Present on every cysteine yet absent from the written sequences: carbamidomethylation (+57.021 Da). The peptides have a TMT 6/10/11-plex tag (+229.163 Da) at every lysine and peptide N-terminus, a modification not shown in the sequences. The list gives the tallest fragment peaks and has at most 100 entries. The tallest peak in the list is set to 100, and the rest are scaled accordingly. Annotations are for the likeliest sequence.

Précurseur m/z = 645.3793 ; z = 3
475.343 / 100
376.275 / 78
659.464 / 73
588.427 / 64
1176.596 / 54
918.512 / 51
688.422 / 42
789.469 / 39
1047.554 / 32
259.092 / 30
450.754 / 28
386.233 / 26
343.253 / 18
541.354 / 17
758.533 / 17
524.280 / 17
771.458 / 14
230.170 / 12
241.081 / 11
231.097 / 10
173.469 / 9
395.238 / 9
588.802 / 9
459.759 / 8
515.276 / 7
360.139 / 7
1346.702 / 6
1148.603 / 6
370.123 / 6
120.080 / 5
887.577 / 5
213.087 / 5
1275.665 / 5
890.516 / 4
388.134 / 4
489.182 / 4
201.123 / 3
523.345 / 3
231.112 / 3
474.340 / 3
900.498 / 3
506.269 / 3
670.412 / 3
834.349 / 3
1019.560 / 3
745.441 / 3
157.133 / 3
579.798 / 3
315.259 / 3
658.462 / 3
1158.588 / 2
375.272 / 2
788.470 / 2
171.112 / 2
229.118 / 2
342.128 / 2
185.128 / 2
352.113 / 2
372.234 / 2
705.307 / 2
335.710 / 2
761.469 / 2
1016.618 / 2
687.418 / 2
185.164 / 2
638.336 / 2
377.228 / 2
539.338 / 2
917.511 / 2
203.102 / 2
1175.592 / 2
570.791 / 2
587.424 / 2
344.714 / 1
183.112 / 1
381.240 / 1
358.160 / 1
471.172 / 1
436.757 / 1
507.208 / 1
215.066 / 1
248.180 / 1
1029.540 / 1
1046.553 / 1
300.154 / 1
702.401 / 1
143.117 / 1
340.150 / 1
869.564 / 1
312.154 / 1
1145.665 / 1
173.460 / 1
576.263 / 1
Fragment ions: 376.275 is y1 | 475.343 is y2 | 588.427 is y3 | 659.464 is y4 | 758.533 is y5 | 887.577 is y6 | 1016.618 is y7 | 1145.665 is y8 | 343.253 is b1 | 541.354 is b3 | 688.422 is b4 | 789.469 is b5 | 918.512 is b6 | 1047.554 is b7 | 1176.596 is b8 | 1275.665 is b9 | 1346.702 is b10 | 869.564 is y6-H2O | 523.345 is b3-H2O | 670.412 is b4-H2O | 771.458 is b5-H2O | 900.498 is b6-H2O | 1029.540 is b7-H2O | 1158.588 is b8-H2O | 315.259 is a1 | 761.469 is a5 | 890.516 is a6 | 1019.560 is a7 | 1148.603 is a8 | 143.117 is VA-CO internal | 157.133 is AL-CO internal | 171.112 is VA internal | 185.128 is AL internal | 201.123 is EV-CO internal | 203.102 is TE-CO internal | 213.087 is TE-H2O internal | 229.118 is EV internal | 231.097 is TE internal | 241.081 is EE-H2O internal | 259.092 is EE internal | 300.154 is EVA internal | 340.150 is EEV-H2O internal | 342.128 is TEE-H2O internal | 358.160 is EEV internal | 360.139 is TEE internal | 370.123 is EEE-H2O internal | 388.134 is EEE internal | 489.182 is TEEE internal | 507.208 is FTEE internal | 576.263 is PTFTE internal | 705.307 is PTFTEE internal | 120.080 is imm. F | 230.170 is tag ion
Leading candidate: LPTFTEEEVALVK, probability 99%
Formula: C84[13C]8H150N16[15N]2O26; Calculated mass: 1933.1178 Da; Bond coverage: 11 of 12; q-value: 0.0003; Source protein: beta-glucosidase (CTHT_0070390, G0SHK8); Location: 285-297; Species: Chaetomium thermophilum; Measured neutral mass: 1933.116 Da; Order not fixed by the main ion series: P2-T3

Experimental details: Sample species: Thermochaetoides thermophila. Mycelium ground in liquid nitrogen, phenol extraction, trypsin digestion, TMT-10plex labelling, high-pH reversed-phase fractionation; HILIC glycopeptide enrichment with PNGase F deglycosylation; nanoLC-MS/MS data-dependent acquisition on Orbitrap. Experimental condition: strain: CGMCC 3.17990; material: mycelium; medium: CCM medium; time: 3 days growth; temperature: 30, 50 and 55 °C mixed in one TMT set; fraction: 18. Protease: trypsin. Instrument: Q Exactive Plus; fragmentation: HCD.